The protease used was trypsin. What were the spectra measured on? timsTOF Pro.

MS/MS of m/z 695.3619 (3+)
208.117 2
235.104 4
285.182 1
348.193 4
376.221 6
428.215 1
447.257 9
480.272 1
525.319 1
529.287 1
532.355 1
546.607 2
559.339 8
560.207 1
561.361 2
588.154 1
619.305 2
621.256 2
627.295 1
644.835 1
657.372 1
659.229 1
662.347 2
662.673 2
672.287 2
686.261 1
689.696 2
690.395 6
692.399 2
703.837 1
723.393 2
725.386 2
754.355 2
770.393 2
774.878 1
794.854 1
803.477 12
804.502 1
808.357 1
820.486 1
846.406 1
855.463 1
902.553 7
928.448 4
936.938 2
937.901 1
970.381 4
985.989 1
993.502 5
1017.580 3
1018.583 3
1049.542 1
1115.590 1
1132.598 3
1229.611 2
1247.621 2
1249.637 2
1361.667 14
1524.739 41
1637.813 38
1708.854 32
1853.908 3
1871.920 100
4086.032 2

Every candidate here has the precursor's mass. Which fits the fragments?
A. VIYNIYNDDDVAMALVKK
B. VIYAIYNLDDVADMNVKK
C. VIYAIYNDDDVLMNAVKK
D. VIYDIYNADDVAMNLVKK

Option C.

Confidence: 99%
Peak identities: 1871.920 is y16, 1524.739 is y13, 1637.813 is y14, 1708.854 is y15, 1361.667 is y12, 803.477 is y7, 447.257 is b4, 902.553 is y8, 690.395 is y6, 376.221 is b3, 348.193 is int IYA, 1017.580 is y9, 1853.908 is y16-H2O, 1132.598 is y10, 1247.621 is y11, 1229.611 is y11-H2O, 723.393 is b6, 754.355 is y13-NH3 2+, 846.406 is y15-NH3 2+